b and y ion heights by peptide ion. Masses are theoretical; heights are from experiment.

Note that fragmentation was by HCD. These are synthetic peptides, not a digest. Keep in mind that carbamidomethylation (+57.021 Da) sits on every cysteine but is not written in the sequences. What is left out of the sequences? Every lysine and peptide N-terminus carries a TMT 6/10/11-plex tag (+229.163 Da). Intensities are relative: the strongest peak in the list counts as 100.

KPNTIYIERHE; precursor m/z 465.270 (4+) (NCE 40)
148.060	3	y(1)
285.119	16	y(2)
294.218	57	b(1)^2
342.177	2	y(5)^2
342.744	4	b(2)^2
399.766	100	b(3)^2
423.709	2	y(6)^2
441.220	12	y(3)
450.289	100	b(4)^2
506.831	20	b(5)^2
570.263	23	y(4)
587.428	9	b(1)
683.347	25	y(5)
846.410	28	y(6)
899.571	1	b(4)
959.495	1	y(7)

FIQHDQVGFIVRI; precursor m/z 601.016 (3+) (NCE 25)
378.224	20	b(4)^2
435.737	60	b(5)^2
499.766	100	b(6)^2
549.301	80	b(7)^2
618.381	20	b(3)
704.445	80	y(6)
803.514	40	y(7)
931.572	20	y(8)
1046.599	20	y(9)

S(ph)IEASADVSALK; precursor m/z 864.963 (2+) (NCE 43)
376.276	100	y(1)
397.169	22	b(1)
489.360	33	y(2)
647.429	23	y(4)
746.497	13	y(5)
861.524	5	y(6)
932.561	3	y(7)
1019.593	3	y(8)
1090.631	3	y(9)

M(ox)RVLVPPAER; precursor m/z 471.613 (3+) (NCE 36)
175.119	78	y(1)
236.629	4	y(4)^2
267.157	7	b(2)^2
285.156	37	y(5)^2
373.233	7	b(4)^2
422.767	15	b(5)^2
472.251	44	y(4)
518.817	22	y(9)^2
519.820	7	b(7)^2
555.339	4	b(8)^2
569.304	100	y(5)
668.373	15	y(6)
781.457	11	y(7)
880.525	11	y(8)

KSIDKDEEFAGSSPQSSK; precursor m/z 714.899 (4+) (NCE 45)
232.158	2	y(2)^2
294.218	4	b(1)^2
337.734	3	b(2)^2
376.276	38	y(1)
388.229	7	y(5)^2
394.276	2	b(3)^2
420.615	2	b(5)^3
451.789	19	b(4)^2
458.957	29	b(6)^3
463.308	44	y(2)
501.971	15	b(7)^3
544.985	40	b(8)^3
550.340	100	y(3)
587.428	13	b(1)
594.008	20	b(9)^3
617.687	8	b(10)^3
630.418	3	b(5)^2
636.694	8	b(11)^3
674.460	4	b(2)
678.398	29	y(4)
687.932	30	b(6)^2
752.453	12	b(7)^2
775.451	26	y(5)
787.544	2	b(3)
816.974	26	b(8)^2
862.483	3	y(6)
890.508	11	b(9)^2
902.571	19	b(4)
926.027	6	b(10)^2
949.515	2	y(7)
954.538	8	b(11)^2
998.054	1	b(12)^2
1006.537	2	y(8)

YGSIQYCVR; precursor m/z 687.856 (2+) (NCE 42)
175.119	100	y(1)
274.187	20	y(2)
393.234	25	b(1)
434.218	11	y(3)
450.255	19	b(2)
537.287	97	b(3)
597.281	15	y(4)
650.371	70	b(4)
725.340	12	y(5)
778.430	83	b(5)
838.424	6	y(6)
925.456	8	y(7)
941.493	13	b(6)
982.477	34	y(8)
1101.524	6	b(7)